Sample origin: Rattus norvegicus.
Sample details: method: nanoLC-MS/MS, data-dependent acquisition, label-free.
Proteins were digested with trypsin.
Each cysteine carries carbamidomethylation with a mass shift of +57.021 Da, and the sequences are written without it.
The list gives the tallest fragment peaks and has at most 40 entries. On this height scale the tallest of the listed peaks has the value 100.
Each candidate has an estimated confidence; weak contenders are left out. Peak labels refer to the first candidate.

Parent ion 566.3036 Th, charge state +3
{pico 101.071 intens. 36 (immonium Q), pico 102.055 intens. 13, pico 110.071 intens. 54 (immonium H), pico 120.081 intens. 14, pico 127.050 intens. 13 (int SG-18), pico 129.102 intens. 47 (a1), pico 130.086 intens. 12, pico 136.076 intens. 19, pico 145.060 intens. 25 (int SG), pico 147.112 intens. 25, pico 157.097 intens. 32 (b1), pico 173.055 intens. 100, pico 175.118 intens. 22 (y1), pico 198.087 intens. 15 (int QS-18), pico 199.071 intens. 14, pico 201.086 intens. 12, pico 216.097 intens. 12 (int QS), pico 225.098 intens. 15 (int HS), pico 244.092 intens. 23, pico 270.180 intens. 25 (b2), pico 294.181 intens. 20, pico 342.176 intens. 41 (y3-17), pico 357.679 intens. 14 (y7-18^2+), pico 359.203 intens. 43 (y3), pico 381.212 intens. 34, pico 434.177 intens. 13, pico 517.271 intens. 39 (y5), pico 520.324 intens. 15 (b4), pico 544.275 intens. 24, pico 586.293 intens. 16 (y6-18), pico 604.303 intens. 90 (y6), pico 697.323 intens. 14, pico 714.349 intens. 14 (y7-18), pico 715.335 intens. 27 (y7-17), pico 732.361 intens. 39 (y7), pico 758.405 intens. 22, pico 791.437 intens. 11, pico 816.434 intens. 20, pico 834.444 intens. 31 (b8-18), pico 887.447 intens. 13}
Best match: [Carbamyl]-LLIHSGSTLQSGTPSR (90%)
Modified residues: carbamylation on the N-terminus
Intensity explained: 62%
Bond coverage: 8 of 15
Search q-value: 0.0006
Taxon: Rattus norvegicus
Precursor neutral mass: 1695.889 Da